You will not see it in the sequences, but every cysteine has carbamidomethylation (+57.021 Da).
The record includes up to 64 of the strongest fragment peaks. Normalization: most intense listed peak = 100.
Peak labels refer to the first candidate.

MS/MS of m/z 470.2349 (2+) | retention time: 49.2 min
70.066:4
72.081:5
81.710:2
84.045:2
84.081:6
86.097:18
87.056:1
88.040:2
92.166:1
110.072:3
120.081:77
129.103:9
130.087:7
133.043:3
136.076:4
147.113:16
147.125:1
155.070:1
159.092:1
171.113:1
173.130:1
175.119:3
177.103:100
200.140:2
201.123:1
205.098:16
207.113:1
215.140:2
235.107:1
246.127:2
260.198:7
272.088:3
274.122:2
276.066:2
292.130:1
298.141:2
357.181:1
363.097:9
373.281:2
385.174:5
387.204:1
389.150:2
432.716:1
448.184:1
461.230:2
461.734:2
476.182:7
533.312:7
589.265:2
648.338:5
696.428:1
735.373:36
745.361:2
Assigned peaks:
a2+ 177.103
imm. F 120.081
y6+ 735.373
imm. L/I 86.097
y1+ 147.113
b2+ 205.098
internal-SDC 363.097
y1-H2O+ 129.103
y1-NH3+ 130.087
y2+ 260.198
y4+ 533.312
internal-SDCL 476.182
imm. K-NH3 84.081
y5+ 648.338
imm. C(cam) 133.043
prec-H2O++ isotope 461.734
b3-H2O+ 274.122
prec-H2O++ 461.230
y3+ 373.281
imm. D 88.040
b4-H2O+ 389.150
internal-DC 276.066
y7-H2O++ 432.716
internal-FS-CO 207.113
internal-FS 235.107
b3+ 292.130
internal-CLL 387.204
Best candidate: GFSDCLLK (99%)
PTMs: only the fixed ones
Monoisotopic mass: 938.4532 Da
Precursor mass error: +2.2 ppm
Explained intensity: 86%
Bond coverage: 6 of 7
From protein: Neuritin (Nrn1, Q8CFV4)
Protein positions: 37-44
Organism: Mus musculus
Precursor neutral mass: 938.455 Da

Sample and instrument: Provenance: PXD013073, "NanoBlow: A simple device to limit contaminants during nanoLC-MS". The sample was obtained from Mus musculus. Sample conditions: material: brain tryptic digest; dose: 100 ng peptide injected. Digestion protease: trypsin. Spectra were recorded on Q Exactive using HCD fragmentation.